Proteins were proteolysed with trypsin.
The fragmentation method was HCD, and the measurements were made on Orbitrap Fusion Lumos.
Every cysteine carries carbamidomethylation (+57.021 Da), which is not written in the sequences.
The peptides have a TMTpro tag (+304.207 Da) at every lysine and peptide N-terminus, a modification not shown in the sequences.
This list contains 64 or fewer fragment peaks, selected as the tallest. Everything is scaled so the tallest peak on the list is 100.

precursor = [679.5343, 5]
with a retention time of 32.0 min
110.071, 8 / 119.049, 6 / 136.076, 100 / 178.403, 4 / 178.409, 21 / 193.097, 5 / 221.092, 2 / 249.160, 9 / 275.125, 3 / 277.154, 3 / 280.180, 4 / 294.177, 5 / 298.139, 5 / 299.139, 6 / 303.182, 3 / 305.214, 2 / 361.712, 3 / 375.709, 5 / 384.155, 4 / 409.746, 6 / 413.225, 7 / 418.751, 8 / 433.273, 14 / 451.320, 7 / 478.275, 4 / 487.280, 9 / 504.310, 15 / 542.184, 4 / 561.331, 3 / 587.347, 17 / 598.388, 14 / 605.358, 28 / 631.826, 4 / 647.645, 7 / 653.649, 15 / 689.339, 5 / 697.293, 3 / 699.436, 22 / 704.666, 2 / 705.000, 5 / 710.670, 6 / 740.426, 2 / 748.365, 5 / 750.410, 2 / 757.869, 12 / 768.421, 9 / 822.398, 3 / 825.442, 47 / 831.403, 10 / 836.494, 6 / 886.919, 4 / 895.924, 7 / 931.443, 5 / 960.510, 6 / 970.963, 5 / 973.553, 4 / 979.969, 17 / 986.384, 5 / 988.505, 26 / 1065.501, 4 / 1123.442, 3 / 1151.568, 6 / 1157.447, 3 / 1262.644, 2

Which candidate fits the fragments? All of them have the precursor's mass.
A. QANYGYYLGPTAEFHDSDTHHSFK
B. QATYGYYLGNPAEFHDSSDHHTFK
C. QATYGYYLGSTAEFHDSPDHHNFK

The answer is QATYGYYLGNPAEFHDSSDHHTFK, option B. Count the b and y ions that match: 11 for A, 26 for B and 12 for C.

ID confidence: 0.99
Labelled peaks:
y1: 451.320
y2: 598.388
y3: 699.436
y4: 836.494
y4(2+): 418.751
y5: 973.553
y5(2+): 487.280
y8: 1262.644
y8(2+): 631.826
y9(2+): 689.339
y10(2+): 757.869
y11(2+): 831.403
y12(2+): 895.924
y13(2+): 931.443
y14(2+): 979.969
y14(3+): 653.649
y16(2+): 1065.501
y16(3+): 710.670
y17(3+): 748.365
b1: 433.273
b2: 504.310
b3: 605.358
b4: 768.421
b5: 825.442
b6: 988.505
b7: 1151.568
y4-H2O(2+): 409.746
y5-H2O(2+): 478.275
y11-H2O(2+): 822.398
y12-H2O(2+): 886.919
y14-H2O(2+): 970.963
b3-H2O: 587.347
b4-H2O: 750.410
a4: 740.426
a6: 960.510
int YG-CO: 193.097
int YG: 221.092
int YL-CO: 249.160
int HH: 275.125
int YL: 277.154
int PAE: 298.139
int YGY: 384.155
int PAEFHD: 697.293
Imm-H: 110.071
Imm-Y: 136.076
cleaved tag: 305.214